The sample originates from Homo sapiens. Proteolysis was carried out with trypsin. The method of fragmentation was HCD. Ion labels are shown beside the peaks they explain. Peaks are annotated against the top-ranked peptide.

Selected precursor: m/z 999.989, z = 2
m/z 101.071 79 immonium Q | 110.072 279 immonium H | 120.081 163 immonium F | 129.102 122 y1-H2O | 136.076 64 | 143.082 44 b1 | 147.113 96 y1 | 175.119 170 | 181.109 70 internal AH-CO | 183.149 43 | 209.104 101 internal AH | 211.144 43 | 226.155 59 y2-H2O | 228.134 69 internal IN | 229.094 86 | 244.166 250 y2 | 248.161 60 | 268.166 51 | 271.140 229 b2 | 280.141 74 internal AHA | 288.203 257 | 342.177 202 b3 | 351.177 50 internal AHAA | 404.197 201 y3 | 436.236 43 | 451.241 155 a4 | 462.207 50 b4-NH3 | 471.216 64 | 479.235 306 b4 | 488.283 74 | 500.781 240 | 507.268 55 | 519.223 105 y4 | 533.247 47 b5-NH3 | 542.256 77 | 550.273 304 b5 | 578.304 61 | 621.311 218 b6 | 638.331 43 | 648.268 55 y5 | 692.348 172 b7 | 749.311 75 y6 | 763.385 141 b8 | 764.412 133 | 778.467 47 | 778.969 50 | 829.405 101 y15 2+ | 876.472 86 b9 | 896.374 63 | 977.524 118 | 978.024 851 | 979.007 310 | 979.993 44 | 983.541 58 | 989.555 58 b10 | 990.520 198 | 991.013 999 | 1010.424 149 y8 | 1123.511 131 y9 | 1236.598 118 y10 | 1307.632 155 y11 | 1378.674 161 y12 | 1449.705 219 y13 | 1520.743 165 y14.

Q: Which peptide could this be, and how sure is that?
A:
* (carb)-VQAHAAAALINFTEDC(cam)PK, probability 99%

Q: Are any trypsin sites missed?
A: No missed sites.